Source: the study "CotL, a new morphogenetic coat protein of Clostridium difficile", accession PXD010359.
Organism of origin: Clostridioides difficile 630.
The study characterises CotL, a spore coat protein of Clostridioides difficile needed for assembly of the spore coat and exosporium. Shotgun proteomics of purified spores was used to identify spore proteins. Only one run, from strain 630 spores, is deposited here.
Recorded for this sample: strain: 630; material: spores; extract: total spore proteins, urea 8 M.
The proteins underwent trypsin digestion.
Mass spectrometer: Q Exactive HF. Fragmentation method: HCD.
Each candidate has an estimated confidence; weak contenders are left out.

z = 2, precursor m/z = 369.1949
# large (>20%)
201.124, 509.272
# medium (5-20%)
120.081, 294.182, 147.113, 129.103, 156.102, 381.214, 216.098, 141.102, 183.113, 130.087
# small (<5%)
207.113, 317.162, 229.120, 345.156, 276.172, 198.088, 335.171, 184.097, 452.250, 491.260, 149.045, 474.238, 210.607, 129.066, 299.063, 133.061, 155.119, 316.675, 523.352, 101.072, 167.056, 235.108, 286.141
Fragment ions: {"147.113": "y1", "294.182": "y2", "381.214": "y3", "452.250": "y4", "509.272": "y5", "229.120": "b2", "286.141": "b3", "129.103": "y1-18", "130.087": "y1-17", "276.172": "y2-18", "491.260": "y5-18", "201.124": "a2", "101.072": "GA-28 internal", "129.066": "GA internal", "198.088": "GAS-18 internal", "207.113": "SF-28 internal", "216.098": "GAS internal", "235.108": "SF internal", "120.081": "F immonium"}
Likeliest peptide: DIGASFK
Posterior probability: 0.99
Modifications: none
Molecular formula: C33H52N8O11
Mass error: -0.4 ppm
Intensity explained: 83%
Bond coverage: 5 of 6
Protein: UPF0145 protein CD630_17110 (CD630_17110, Q186R7)
Residues: 34-40
Taxon: Clostridioides difficile